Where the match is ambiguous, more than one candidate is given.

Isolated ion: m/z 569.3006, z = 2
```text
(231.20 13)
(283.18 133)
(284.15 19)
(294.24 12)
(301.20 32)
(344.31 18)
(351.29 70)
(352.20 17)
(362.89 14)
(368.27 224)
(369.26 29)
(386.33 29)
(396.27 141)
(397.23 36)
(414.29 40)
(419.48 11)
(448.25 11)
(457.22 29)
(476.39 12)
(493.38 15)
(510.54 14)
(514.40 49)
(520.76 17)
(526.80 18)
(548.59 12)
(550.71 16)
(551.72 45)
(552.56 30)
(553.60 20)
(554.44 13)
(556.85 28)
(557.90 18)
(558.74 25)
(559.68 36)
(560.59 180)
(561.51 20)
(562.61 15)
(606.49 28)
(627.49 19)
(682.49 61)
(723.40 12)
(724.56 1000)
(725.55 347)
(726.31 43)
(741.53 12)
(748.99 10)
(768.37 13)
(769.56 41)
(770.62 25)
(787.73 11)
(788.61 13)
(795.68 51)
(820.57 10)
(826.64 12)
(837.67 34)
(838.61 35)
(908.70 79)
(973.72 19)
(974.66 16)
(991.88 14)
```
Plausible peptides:
1. EGNLPLYGFK, secure
Modified residues: none
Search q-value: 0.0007
From protein: 6-phosphogluconate dehydrogenase, decarboxylating (SELMODRAFT_168478, D8R545)
Taxon: Selaginella moellendorffii
Residues the ladder does not order: E1-N3, P5-L6, G8-K10
Annotation:
ion	m/z
y6	724.56
y6 M+1	725.55
precursor-H2O^2+	560.59
b4-H2O	396.27
b3-H2O	283.18
y3	351.29
y4	514.40
b7-H2O	769.56
b4	414.29
y7	837.67
b3	301.20
a4	386.33
b6-H2O	606.49
b7-H2O M+1	770.62
y3 M+1	352.20

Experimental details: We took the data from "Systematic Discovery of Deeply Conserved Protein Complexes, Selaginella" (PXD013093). Source species: Selaginella moellendorffii. Co-fractionation mass spectrometry of a native protein extract from the spike moss Selaginella moellendorffii to discover conserved protein complexes. One extract from green tissue was separated by size exclusion chromatography and by a triple-column ion exchange series, and each fraction was analysed by LC-MS/MS. Sample conditions: run type: fraction series; material: green tissue; extract: native protein extract, size exclusion chromatography; fraction: SEC fraction 12. Protein cleavage by trypsin. The instrument in this experiment was Orbitrap Fusion Lumos. Fragment tolerance: 0.5 m/z.